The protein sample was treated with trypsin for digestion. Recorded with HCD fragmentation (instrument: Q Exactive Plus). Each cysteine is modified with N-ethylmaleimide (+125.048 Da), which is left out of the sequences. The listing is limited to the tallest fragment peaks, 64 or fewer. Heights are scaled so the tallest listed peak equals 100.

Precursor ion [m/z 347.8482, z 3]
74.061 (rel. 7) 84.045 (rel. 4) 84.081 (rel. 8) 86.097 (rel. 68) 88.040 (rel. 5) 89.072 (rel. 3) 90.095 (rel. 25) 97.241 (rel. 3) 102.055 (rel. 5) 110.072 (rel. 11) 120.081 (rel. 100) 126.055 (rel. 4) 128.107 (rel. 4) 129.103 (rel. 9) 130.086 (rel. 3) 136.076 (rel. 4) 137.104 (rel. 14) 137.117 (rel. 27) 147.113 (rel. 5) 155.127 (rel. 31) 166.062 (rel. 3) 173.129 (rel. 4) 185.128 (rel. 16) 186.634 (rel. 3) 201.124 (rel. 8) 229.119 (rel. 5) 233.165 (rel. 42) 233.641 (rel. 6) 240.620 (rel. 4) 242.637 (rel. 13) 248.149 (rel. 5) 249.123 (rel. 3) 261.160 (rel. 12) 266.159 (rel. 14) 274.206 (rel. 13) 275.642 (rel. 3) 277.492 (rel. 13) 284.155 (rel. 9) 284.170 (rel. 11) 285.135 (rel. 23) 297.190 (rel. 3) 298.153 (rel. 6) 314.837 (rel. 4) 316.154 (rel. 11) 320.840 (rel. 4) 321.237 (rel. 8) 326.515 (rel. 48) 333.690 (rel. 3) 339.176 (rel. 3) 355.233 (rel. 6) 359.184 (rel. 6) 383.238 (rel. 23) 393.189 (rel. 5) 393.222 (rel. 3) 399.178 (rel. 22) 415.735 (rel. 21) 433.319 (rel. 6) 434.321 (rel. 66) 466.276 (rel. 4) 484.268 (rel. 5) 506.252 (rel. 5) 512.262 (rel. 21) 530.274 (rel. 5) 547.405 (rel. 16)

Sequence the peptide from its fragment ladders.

Precursor at m/z 347.8482 and 3+, hence neutral mass 1040.523 Da.

The y series is read from the C-terminus and starts from water plus a proton (19.018):
y1 155.127: +136.109 = K(+8.01)
y2 284.170: +129.043 = E
y3 383.238: +99.068 = V
y4 530.274: +147.036 = M(+15.99)
Gap from the last y ion to MH+: 511.26 = a gap, not read here

b ladder, starting at 1.007 for a proton, read from the N-terminus:
b2 285.135: +284.128 = a gap that fits F + H (order open)
b3 399.178: +114.043 = N
b4 512.262: +113.084 = L/I

So far the sequence reads <284.128>NLM[Oxidation]VEK[Label:13C(6)15N(2)], with masses in place of the unread parts. I and L are not distinguished.

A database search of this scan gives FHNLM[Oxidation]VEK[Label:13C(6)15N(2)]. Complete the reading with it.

Gap 284.128 -> FH (284.127)
The peptide's calculated mass is 1040.520 Da.

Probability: 99%
Ions assigned: 120.081 -> immonium F, 86.097 -> immonium L/I, 326.515 -> precursor-CH4SO 3+, 155.127 -> y1, 137.117 -> y1-H2O, 285.135 -> b2, 383.238 -> y3, 399.178 -> b3, 512.262 -> b4, 266.159 -> y2-H2O, 284.170 -> y2, 110.072 -> immonium H, 102.055 -> immonium E, 484.268 -> a4, 530.274 -> y4, 466.276 -> y4-CH4SO, 84.045 -> immonium E-H2O